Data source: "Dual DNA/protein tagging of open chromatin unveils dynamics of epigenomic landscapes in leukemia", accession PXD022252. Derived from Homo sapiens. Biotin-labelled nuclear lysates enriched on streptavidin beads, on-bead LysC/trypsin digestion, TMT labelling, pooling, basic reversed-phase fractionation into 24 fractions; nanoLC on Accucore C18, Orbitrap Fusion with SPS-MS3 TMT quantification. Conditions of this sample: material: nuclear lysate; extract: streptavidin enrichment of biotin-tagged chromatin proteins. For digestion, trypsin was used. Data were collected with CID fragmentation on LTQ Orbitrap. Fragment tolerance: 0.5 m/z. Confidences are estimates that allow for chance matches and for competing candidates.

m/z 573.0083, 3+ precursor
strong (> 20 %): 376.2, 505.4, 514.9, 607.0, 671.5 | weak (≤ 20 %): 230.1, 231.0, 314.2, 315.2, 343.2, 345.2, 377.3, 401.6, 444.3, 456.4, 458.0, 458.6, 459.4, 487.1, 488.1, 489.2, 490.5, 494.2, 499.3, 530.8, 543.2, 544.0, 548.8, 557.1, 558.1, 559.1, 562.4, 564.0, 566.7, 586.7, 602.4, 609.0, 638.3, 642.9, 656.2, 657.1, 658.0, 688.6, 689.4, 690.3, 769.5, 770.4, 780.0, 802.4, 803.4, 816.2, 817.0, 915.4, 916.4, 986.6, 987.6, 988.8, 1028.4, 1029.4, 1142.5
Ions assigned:
376.2: y1 +K(tmt)
505.4: y2 +E
689.4: y4 +LA
802.4: y5 +L
444.3: b2 +(tmt)-DV
816.2: b6
915.4: b7 +V
1028.4: b8 +L
514.9: b8^2
607.0: b10^2 +LA
671.5: b11^2 +E
377.3: y1 13C
690.3: y4 13C
803.4: y5 13C
817.0: b6 13C
916.4: b7 13C
1029.4: b8 13C
Top candidate: (tmt)-DVIGSDVLLAEK(tmt)
Probability correct: 99%
Modifications: a TMT 6/10/11-plex tag on the N-terminus and a TMT 6/10/11-plex tag on K12
Calculated mass: 1716.0075 Da
Precursor error: -2.6 ppm
Explained intensity: 76%
Bonds covered: 6 of 11
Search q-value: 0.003
From protein: TBC1 domain family member 25 (TBC1D25, Q3MII6)
Position in protein: 143-154
Order not fixed by the main ion series: D1-V2, I3-D6, L9-A10